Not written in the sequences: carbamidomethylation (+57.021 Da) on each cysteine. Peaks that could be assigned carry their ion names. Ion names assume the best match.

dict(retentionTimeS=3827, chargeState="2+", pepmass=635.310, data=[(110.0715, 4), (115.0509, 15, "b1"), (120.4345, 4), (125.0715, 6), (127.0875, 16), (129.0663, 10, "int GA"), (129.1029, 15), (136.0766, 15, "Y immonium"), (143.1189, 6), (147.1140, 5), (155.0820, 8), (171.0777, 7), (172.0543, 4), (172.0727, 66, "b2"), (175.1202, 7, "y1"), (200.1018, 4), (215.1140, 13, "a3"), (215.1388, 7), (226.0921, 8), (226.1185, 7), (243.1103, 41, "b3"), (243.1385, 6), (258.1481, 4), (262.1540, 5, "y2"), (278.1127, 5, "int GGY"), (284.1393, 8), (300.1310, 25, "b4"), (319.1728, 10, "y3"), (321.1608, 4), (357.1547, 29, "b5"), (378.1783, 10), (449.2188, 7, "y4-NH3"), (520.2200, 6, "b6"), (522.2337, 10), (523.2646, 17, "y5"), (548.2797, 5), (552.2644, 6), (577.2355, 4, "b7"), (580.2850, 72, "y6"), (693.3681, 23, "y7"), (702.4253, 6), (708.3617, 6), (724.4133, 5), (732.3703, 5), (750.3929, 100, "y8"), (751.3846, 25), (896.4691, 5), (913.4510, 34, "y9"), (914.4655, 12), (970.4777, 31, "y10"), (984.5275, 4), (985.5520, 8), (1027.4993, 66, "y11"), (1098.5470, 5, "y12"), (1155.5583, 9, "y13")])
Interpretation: (+43.01)-AGAGGYGLGGFGSR
Confidence in the match: 90%
Explained intensity: 73%; Bond coverage: 12 of 13; Protein's organism: Pogona vitticeps; Measured neutral mass: 1268.605 Da; Order not shown by the fragments: G10-F11

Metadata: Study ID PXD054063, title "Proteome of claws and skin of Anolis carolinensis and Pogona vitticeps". Organisms in this study: Anolis carolinensis and Pogona vitticeps. Sample details: material: back skin. Protease: trypsin. Instrument = Orbitrap Exploris 480; fragmentation = HCD.